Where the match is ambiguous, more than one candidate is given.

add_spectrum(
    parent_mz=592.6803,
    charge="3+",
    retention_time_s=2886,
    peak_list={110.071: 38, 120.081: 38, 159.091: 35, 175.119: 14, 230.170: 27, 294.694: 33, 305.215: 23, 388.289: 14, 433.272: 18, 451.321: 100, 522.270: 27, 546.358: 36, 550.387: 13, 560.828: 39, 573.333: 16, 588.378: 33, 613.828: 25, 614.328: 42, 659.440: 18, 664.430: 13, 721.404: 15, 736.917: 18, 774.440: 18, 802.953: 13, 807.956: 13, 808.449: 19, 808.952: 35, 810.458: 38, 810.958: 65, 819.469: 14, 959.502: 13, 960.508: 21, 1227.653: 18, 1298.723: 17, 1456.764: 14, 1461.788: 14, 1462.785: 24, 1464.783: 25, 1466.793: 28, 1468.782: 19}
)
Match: [TMTpro]-REFVFENVK[TMTpro]
Confidence: 0.90
Other candidates: -
Modifications: a TMTpro tag on the N-terminus and a TMTpro tag on K9; Elemental formula: C70[13C]14H132N16[15N]4O21; Calculated mass: 1775.0227 Da; Cleavages seen: 3 of 8; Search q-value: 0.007; Protein: Inositol polyphosphate 5-phosphatase OCRL (OCRL, Q01968); Protein positions: 570-578
Fragment assignments:
451.321,y(1)
550.387,y(2)
664.430,y(3)
613.828,b(7)²⁺
573.333,b(2)-NH3
819.469,b(4)-NH3
120.081,imm(F)
305.215,tag ion

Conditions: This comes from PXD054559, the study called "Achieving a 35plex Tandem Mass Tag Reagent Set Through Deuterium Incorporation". Organism: Homo sapiens. Experimental condition: material: cells. Enzymatic digestion was performed using trypsin. Fragmentation | HCD.